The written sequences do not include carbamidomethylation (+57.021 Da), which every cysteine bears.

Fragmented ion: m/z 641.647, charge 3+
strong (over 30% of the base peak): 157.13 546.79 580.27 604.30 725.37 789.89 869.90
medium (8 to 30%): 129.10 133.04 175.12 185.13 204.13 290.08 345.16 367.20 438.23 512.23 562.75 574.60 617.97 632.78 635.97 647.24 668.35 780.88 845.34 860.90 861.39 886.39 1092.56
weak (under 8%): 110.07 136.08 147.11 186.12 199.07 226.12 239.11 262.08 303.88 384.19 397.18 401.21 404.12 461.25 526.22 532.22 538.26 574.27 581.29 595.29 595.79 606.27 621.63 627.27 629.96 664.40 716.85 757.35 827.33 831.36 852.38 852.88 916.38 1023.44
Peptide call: AICENKN[Deamidated]GNPHRENLR - very high
Modified residues: deamidation on N7 | Elemental formula: C77H127N29O27S | Calculated mass: 1921.9177 Da | Backbone bonds with an ion: 9 of 15 | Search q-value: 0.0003 | Protein match: Angiogenin (ANG, P03950) | Protein positions: 79-94 | Protein's organism: Homo sapiens
Peaks accounted for: 110.07 is H immonium, 133.04 is C(cam) immonium, 157.13 is a2, 175.12 is y1, 185.13 is b2, 262.08 is int. CE-CO, 290.08 is int. CE, 345.16 is b3, 404.12 is int. CEN, 461.25 is y7^2, 532.22 is int. CENK, 546.79 is y9^2, 580.27 is y14^3, 595.29 is y10-H2O^2, 595.79 is y10-NH3^2, 604.30 is y10^2, 617.97 is y15^3, 635.97 is precursor-NH3^3, 668.35 is y11^2, 716.85 is y12-NH3^2, 725.37 is y12^2, 780.88 is y13-H2O^2, 789.89 is y13^2, 831.36 is b7, 860.90 is y14-H2O^2, 861.39 is y14-NH3^2, 869.90 is y14^2, 1092.56 is y9

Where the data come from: Sample source (organism): Homo sapiens. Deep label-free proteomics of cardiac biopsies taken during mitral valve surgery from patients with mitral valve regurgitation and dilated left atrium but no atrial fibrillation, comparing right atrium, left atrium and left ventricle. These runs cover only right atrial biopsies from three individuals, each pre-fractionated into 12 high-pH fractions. Recorded for this sample: material: right atrium biopsy; clinical group: mitral valve regurgitation; fraction: 2. Peptides were produced with trypsin as the protease. Tandem mass spectra were obtained on Q Exactive by means of HCD fragmentation.